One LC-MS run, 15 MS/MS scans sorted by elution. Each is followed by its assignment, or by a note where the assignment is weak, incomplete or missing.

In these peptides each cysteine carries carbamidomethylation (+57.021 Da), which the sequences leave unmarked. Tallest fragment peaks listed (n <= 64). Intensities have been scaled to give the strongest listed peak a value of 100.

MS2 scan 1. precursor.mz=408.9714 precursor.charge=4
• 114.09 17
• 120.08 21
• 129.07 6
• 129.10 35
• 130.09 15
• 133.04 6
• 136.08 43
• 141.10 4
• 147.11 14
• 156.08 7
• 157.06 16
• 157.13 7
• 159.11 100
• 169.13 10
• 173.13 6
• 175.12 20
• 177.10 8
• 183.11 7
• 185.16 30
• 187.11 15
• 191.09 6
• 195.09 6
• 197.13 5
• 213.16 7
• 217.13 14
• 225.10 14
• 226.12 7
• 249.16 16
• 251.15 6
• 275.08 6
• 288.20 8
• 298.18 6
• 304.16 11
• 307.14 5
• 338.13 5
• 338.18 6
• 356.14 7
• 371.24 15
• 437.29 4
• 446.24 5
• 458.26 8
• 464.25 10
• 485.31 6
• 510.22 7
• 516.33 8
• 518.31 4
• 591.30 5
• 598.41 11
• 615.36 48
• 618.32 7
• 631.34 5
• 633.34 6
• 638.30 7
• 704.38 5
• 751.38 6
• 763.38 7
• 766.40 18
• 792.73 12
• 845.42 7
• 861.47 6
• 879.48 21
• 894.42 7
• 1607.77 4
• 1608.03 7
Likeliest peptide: SVVLMSHLGRPDGHK - 90%
Modifications: none; Precursor error: -0.1 ppm; Explained intensity: 31%; Protein's organism: Schistosoma mansoni; Observed mass: 1631.856 Da; Residues the ladder does not order: S1-V2, V3-H7, G9-H14
Ions assigned: {"159.11": "a2+", "129.10": "y1-H2O+", "879.48": "y8+", "766.40": "y7+", "187.11": "b2+", "130.09": "y1-NH3+", "147.11": "y1+", "356.14": "internal MSH", "338.18": "internal SHL", "861.47": "y8-H2O+", "338.13": "internal MSH-H2O"}

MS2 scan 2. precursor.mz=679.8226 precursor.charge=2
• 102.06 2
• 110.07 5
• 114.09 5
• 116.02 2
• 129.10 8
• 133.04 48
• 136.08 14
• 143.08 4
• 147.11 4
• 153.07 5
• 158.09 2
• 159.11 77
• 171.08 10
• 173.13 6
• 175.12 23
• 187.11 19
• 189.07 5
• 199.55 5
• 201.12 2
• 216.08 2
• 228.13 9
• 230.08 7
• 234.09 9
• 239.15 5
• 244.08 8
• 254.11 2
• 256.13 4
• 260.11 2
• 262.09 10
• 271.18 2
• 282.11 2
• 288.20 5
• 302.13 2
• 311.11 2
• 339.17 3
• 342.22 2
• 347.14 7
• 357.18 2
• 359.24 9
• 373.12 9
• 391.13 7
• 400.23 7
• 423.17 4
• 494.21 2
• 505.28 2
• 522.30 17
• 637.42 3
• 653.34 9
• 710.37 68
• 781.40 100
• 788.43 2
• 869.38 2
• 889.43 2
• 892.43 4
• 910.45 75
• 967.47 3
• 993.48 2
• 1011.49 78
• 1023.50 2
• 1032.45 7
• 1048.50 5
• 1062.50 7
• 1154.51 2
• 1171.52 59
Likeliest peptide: SVCTEAGMYAIR as its M+1 isotope - 90%
Modifications: only the fixed ones; Explained intensity: 83%; Observed mass: 1357.631 Da (M+1 peak); Residues the ladder does not order: S1-V2
Ions assigned: {"781.40": "y7+", "1011.49": "y9+", "159.11": "a2+", "910.45": "y8+", "710.37": "y6+", "1171.52": "y10+", "133.04": "imm(C(cam))", "175.12": "y1+", "187.11": "b2+", "522.30": "y4+", "136.08": "imm(Y)", "262.09": "internal CT", "234.09": "internal CT-CO", "373.12": "internal CTE-H2O", "359.24": "y3+", "653.34": "y5+", "244.08": "internal CT-H2O", "347.14": "b3+", "391.13": "internal CTE", "288.20": "y2+", "189.07": "internal GM", "892.43": "y8-H2O+", "423.17": "internal AGMY", "993.48": "y9-H2O+", "342.22": "y3-NH3+", "260.11": "internal VC", "505.28": "y4-NH3+", "158.09": "y1-NH3+", "102.06": "imm(E)", "302.13": "internal TEA", "271.18": "y2-NH3+"}

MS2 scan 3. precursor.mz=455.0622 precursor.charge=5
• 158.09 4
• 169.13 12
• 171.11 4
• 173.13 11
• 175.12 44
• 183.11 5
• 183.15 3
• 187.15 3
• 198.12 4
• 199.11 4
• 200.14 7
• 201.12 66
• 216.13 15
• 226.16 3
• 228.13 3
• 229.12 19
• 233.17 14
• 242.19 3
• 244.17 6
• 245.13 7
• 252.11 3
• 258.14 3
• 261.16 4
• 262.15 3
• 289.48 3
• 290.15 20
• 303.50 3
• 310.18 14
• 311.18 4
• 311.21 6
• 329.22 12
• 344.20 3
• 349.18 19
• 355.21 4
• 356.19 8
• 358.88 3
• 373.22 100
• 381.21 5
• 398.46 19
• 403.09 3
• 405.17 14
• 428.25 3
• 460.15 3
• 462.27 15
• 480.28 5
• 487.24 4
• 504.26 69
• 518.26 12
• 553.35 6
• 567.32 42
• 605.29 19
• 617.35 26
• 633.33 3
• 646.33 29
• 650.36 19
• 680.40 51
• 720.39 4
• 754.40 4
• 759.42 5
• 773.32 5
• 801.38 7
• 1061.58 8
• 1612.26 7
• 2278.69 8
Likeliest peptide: SKIKPFVKVVNYNHLMPTR - 90%
Modifications: none; Precursor error: +1.1 ppm; Explained intensity: 36%; Protein's organism: Schistosoma mansoni; Observed mass: 2270.275 Da; Residues the ladder does not order: S1-K2, K4-N13, P17-T18
Ions assigned: {"373.22": "y3+", "504.26": "y4+", "175.12": "y1+", "617.35": "y5+", "216.13": "b2+", "329.22": "b3+", "356.19": "y3-NH3+", "311.21": "b3-H2O+", "355.21": "y3-H2O+", "754.40": "y6+", "158.09": "y1-NH3+", "199.11": "b2-NH3+", "198.12": "b2-H2O+", "487.24": "y4-NH3+", "344.20": "internal PFV"}

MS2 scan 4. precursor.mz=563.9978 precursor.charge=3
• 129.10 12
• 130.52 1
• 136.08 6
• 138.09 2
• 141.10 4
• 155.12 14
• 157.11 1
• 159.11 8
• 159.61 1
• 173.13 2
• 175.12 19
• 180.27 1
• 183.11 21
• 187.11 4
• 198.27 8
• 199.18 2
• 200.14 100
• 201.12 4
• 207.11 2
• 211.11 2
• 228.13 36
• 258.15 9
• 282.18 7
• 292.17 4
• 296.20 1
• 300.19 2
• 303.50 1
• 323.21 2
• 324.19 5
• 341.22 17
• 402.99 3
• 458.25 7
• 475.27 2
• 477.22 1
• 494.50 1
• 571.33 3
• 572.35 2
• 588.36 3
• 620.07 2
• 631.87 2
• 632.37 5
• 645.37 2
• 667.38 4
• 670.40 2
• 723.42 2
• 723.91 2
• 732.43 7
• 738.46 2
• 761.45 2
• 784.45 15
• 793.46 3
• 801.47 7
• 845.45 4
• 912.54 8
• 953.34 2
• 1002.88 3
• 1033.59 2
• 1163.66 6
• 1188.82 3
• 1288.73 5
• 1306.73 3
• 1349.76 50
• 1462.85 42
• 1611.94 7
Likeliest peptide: NLLSVAYKNVIGSRR - 99%
Modifications: none; Precursor error: +1.8 ppm; Explained intensity: 78%; Protein's organism: Schistosoma mansoni; Observed mass: 1688.972 Da; Residues the ladder does not order: N1-L2, A6-K8, N9-V10, G12-R14
Ions assigned: {"200.14": "a2+", "1349.76": "y12+", "1462.85": "y13+", "228.13": "b2+", "183.11": "internal LS-H2O", "175.12": "y1+", "341.22": "b3+", "784.45": "y7-NH3+", "258.15": "internal SVA", "912.54": "y8-NH3+", "159.11": "internal SV-CO", "458.25": "y4-NH3+", "282.18": "internal LSV-H2O", "801.47": "y7+", "136.08": "imm(Y)", "1163.66": "y10+", "324.19": "b3-NH3+", "187.11": "internal SV", "292.17": "internal YK", "201.12": "internal LS", "571.33": "y5-NH3+", "588.36": "y5+", "173.13": "internal LS-CO", "670.40": "y6-NH3+", "631.87": "y11++", "211.11": "b2-NH3+", "300.19": "internal LSV", "723.42": "y13-NH3++", "475.27": "y4+", "323.21": "b3-H2O+", "157.11": "y1-H2O+"}

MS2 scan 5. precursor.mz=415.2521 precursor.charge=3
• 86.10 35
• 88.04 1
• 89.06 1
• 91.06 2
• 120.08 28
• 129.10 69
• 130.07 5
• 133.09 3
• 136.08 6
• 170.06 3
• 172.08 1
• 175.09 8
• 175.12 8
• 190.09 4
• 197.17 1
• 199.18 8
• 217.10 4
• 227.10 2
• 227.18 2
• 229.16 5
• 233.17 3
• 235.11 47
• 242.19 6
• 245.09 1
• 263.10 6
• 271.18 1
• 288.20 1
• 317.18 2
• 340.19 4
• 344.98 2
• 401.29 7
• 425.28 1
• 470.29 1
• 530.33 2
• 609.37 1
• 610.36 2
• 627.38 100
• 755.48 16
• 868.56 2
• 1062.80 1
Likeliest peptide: DFILKPELLR - 99%
Modifications: none; Precursor error: +0.7 ppm; Explained intensity: 70%; Observed mass: 1242.734 Da; Residues the ladder does not order: D1-F2
Ions assigned: {"627.38": "y5+", "235.11": "a2+", "86.10": "imm(L/I)", "120.08": "imm(F)", "755.48": "y6+", "199.18": "internal IL-CO", "175.12": "y1+", "401.29": "y3+", "242.19": "internal LK", "263.10": "b2+", "340.19": "internal PEL", "868.56": "y7+", "610.36": "y5-NH3+", "530.33": "y4+", "227.10": "internal PE", "227.18": "internal IL", "88.04": "a1+", "288.20": "y2+", "609.37": "y5-H2O+", "245.09": "b2-H2O+", "271.18": "y2-NH3+"}

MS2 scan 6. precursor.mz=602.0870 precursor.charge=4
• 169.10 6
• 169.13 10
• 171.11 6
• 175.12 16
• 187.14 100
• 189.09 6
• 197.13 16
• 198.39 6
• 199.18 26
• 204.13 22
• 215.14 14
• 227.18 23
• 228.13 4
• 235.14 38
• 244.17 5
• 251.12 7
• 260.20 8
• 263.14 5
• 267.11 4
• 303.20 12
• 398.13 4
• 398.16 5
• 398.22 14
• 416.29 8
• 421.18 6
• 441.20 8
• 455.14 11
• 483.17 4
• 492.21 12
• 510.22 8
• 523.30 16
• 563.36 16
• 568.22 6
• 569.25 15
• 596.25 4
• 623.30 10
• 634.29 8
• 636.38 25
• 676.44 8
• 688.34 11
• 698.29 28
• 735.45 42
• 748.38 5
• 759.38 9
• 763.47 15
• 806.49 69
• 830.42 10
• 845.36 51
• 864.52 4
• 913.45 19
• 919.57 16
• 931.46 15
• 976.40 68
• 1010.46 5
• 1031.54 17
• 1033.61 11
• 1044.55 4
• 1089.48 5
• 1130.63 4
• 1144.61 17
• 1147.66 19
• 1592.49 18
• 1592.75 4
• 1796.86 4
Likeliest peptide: TLGPEHPAVAATLNNLAVLYGKR - 90%
Modifications: none; Precursor error: -1.6 ppm; Explained intensity: 37%; Observed mass: 2404.319 Da; Residues the ladder does not order: T1-L2, G3-A11, T12-L13, Y20-K22
Ions assigned: {"187.14": "a2+", "806.49": "y7+", "735.45": "y6+", "636.38": "y5+", "1147.66": "y10+", "197.13": "b2-H2O+", "919.57": "y8+", "523.30": "y4+", "175.12": "y1+", "215.14": "b2+", "1033.61": "y9+", "421.18": "internal GPEH", "244.17": "a3+", "1130.63": "y10-NH3+", "1044.55": "b11+"}

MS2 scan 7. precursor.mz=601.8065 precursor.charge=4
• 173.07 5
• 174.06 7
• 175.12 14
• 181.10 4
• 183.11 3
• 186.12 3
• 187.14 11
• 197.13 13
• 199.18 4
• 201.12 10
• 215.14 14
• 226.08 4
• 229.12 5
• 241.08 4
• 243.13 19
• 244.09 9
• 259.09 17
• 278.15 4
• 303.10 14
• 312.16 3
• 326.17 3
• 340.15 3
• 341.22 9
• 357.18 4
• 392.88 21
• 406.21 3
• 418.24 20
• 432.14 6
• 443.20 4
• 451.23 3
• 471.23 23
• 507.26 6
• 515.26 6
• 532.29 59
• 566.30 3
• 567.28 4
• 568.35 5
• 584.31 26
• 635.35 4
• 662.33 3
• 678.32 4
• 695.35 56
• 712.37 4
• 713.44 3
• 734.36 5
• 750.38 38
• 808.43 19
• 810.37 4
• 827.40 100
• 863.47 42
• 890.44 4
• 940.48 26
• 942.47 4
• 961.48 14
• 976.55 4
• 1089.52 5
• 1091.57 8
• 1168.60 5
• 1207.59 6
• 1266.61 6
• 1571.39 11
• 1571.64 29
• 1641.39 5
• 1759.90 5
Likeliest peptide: GKDCVHQLSVTLEELYNGSVR - 90%
Modifications: only the fixed ones; Precursor error: +4.8 ppm; Explained intensity: 25%; Protein's organism: Schistosoma mansoni; Observed mass: 2403.197 Da; Residues the ladder does not order: G1-K2, D3-E13, G18-V20
Ions assigned: {"532.29": "y5+", "695.35": "y6+", "418.24": "y4+", "808.43": "y7+", "175.12": "y1+", "515.26": "y5-NH3+", "1207.59": "b11-H2O+", "734.36": "b13++", "678.32": "y6-NH3+", "186.12": "b2+", "340.15": "b6-H2O++"}

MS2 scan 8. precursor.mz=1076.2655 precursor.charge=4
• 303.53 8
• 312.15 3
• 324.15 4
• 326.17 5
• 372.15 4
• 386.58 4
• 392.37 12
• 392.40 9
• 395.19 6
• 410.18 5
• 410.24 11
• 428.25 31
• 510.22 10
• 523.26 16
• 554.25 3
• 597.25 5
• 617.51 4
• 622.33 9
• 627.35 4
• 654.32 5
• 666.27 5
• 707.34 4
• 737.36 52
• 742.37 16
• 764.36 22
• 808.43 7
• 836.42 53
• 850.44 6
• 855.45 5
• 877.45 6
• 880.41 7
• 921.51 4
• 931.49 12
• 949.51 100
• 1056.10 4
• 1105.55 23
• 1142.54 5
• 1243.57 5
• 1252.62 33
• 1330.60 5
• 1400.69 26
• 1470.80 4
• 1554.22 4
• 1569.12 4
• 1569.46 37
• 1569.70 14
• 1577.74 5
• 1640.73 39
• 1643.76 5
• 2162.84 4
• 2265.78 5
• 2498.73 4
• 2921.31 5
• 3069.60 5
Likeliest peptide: HSNALVDVLPPEADSSITMLQADEKPDVSYSDIGGM[+15.9949]DIQK - 90%
Modifications: oxidation on M36; Precursor error: -0.6 ppm; Explained intensity: 52%; Protein's organism: Schistosoma mansoni; Observed mass: 4301.033 Da; Residues the ladder does not order: H1-A4, P10-K25, P26-D32, G35-K40
Ions assigned: {"949.51": "b9+", "836.42": "b8+", "737.36": "b7+", "1640.73": "y15+", "764.36": "y7+", "523.26": "b5+", "931.49": "b9-H2O+", "510.22": "internal PPEAD", "622.33": "b6+", "808.43": "a8+", "877.45": "y8+", "395.19": "internal PPEA", "597.25": "internal PPEADS", "1142.54": "b32+++", "410.18": "b4+", "707.34": "y6+", "324.15": "internal PPE", "312.15": "internal PDV"}

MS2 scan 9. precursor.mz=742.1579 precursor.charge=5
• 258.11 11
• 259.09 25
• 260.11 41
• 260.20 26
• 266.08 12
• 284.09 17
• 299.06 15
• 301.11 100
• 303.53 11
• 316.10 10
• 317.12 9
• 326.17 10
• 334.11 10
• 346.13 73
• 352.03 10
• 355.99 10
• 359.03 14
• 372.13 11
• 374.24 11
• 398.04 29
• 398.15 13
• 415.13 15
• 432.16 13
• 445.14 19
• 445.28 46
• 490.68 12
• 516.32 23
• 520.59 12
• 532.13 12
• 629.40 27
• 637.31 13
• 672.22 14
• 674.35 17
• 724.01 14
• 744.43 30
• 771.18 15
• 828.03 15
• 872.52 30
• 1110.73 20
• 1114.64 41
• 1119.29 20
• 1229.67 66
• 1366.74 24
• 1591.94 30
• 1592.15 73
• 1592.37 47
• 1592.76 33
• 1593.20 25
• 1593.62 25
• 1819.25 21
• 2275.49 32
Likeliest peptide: NADMSEEMQEDAIHIAAGAIDKHDLEKDIAANIK - 90%
Modifications: none; Precursor error: -2.2 ppm; Explained intensity: 45%; Protein's organism: Schistosoma mansoni; Observed mass: 3705.753 Da; Residues the ladder does not order: N1-D3, S5-K22, L25-E26, I33-K34
Ions assigned: {"301.11": "b3+", "346.13": "internal SEE", "1229.67": "y11+", "445.28": "y4+", "1114.64": "y10+", "872.52": "y8+", "744.43": "y7+", "629.40": "y6+", "260.20": "y2+", "1366.74": "y12+", "516.32": "y5+", "284.09": "b3-NH3+", "415.13": "b4-NH3+", "432.16": "b4+", "374.24": "y3+", "334.11": "internal DMS", "316.10": "internal DMS-H2O"}

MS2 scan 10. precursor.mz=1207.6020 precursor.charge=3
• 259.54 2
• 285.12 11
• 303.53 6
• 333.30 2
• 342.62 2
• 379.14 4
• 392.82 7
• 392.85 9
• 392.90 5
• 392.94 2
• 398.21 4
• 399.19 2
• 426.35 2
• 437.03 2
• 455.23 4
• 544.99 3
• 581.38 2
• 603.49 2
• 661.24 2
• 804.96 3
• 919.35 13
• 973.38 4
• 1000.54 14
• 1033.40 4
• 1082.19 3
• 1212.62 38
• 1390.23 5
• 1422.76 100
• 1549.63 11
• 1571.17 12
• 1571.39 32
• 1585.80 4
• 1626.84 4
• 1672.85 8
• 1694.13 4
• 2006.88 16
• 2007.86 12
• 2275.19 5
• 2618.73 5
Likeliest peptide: ACFISLNPSKVEAM[+15.9949]EALASYPLPDGSTLEIGPAR - 60%
Observed mass: 3619.784 Da
Ions assigned: {"1422.76": "y14+", "1212.62": "y12+", "1000.54": "y10+", "1672.85": "y16+", "1585.80": "y15+", "379.14": "b3+"}

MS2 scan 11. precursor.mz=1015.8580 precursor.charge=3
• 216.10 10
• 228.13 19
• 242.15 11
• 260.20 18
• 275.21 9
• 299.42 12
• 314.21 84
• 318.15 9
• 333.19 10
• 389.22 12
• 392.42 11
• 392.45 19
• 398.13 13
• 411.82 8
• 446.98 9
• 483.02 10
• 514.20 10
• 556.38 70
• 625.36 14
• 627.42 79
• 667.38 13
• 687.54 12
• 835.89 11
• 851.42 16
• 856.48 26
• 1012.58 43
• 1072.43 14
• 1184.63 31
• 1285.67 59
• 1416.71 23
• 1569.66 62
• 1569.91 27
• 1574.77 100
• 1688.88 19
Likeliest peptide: SLIVQFLQQDGEISAMTGDGVNDAPALKK - 90%
Modifications: none; Precursor error: +1.1 ppm; Explained intensity: 63%; Protein's organism: Schistosoma mansoni; Observed mass: 3044.552 Da; Residues the ladder does not order: S1-I3, V4-I13, S14-A15, G18-D19, G20-V21, N22-D23, P25-L27
Ions assigned: {"1574.77": "y16+", "314.21": "b3+", "627.42": "y6+", "556.38": "y5+", "1285.67": "y13+", "1012.58": "y10+", "1184.63": "y12+", "856.48": "y8+", "1416.71": "y14+", "228.13": "internal VQ", "389.22": "internal QFL", "242.15": "internal LQ", "275.21": "y2+"}

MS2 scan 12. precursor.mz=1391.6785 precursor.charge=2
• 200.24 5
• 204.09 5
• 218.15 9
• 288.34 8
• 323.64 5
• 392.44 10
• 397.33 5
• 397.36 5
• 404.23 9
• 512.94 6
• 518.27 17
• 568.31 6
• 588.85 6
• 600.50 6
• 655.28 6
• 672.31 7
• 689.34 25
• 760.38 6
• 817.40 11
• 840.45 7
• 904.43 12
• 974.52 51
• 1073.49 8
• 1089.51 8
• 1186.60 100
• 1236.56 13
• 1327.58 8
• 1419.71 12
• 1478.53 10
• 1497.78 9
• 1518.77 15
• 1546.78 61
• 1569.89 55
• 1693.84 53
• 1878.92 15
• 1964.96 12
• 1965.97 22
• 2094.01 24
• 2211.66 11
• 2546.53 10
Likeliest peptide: AGPFGQLFRPDNFVFGQSGAGNNWAK - 90%
Modifications: none; Precursor error: +0.5 ppm; Explained intensity: 68%; Observed mass: 2781.342 Da; Residues the ladder does not order: A1-F8, P10-D11, N12-V14, G16-Q17, G21-N22, A25-K26
Ions assigned: {"1186.60": "b11+", "1546.78": "b14+", "1693.84": "b15+", "974.52": "b9+", "689.34": "y6+", "2094.01": "b20+", "1965.97": "b18+", "518.27": "y4+", "1878.92": "b17+", "1236.56": "y12+", "1964.96": "y18+", "904.43": "y9+", "817.40": "y8+", "404.23": "y3+", "218.15": "y2+", "1089.51": "y11+", "672.31": "y6-NH3+", "760.38": "y7+"}

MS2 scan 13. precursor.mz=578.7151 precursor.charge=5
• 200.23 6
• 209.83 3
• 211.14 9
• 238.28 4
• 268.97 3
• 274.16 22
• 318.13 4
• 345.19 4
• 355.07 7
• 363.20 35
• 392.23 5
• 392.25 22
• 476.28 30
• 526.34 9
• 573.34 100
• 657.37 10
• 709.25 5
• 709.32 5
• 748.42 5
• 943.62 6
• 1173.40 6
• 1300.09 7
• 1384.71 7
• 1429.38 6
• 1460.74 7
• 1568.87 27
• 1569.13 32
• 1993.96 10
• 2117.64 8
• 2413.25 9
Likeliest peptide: KLAVNMVPFPRLHFFM[+15.9949]PGFAPLTSR - 60%
Observed mass: 2888.539 Da
Ions assigned: {"573.34": "y5+", "363.20": "y3+", "476.28": "y4+", "657.37": "b6+", "526.34": "b5+", "211.14": "internal PL", "748.42": "internal PFPRLH", "345.19": "y3-H2O+"}

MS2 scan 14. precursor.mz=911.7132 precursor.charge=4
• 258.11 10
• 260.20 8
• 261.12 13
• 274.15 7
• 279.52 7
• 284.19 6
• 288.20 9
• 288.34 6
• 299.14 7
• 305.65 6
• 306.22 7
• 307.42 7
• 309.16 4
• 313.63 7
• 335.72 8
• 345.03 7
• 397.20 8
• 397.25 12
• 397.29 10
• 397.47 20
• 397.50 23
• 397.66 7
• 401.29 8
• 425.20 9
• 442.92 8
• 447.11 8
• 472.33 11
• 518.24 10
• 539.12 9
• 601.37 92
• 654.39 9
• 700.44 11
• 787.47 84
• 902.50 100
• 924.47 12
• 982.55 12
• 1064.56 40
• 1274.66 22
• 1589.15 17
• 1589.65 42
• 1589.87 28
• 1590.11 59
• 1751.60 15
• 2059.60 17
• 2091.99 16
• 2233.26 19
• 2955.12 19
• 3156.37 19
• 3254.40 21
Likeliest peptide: DAEQSESWIGKQEALLEIKDVGDSLDSVEALIR - 90%
Modifications: none; Precursor error: -0.8 ppm; Explained intensity: 37%; Protein's organism: Schistosoma mansoni; Observed mass: 3642.824 Da; Residues the ladder does not order: D1-V21, G22-L25, I32-R33
Ions assigned: {"902.50": "y8+", "601.37": "y5+", "787.47": "y7+", "1274.66": "y12+", "472.33": "y4+", "700.44": "y6+", "288.20": "y2+", "401.29": "y3+"}

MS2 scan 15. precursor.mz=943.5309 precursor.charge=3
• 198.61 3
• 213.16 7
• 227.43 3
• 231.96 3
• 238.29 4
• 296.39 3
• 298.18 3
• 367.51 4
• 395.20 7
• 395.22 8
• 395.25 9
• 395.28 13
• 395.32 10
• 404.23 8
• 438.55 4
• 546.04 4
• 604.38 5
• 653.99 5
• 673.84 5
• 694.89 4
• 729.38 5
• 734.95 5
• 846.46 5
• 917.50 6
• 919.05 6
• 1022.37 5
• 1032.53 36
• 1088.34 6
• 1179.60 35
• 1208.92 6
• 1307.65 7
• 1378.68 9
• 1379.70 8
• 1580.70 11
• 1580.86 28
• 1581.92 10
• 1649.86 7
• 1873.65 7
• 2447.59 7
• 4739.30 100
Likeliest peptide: VLPSITTEVLKAVVAQFDASELITQR - 90%
Modifications: none; Precursor error: +0.5 ppm; Explained intensity: 27%; Protein's organism: Schistosoma mansoni; Observed mass: 2827.571 Da; Residues the ladder does not order: V1-L2, P3-V14, S20-I23, T24-R26
Ions assigned: {"1032.53": "y9+", "1179.60": "y10+", "1378.68": "y12+", "404.23": "y3+", "1307.65": "y11+", "213.16": "b2+", "917.50": "y8+", "846.46": "y7+", "298.18": "internal LPS"}

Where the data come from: Source organism: Schistosoma mansoni. The digest was prepared with trypsin.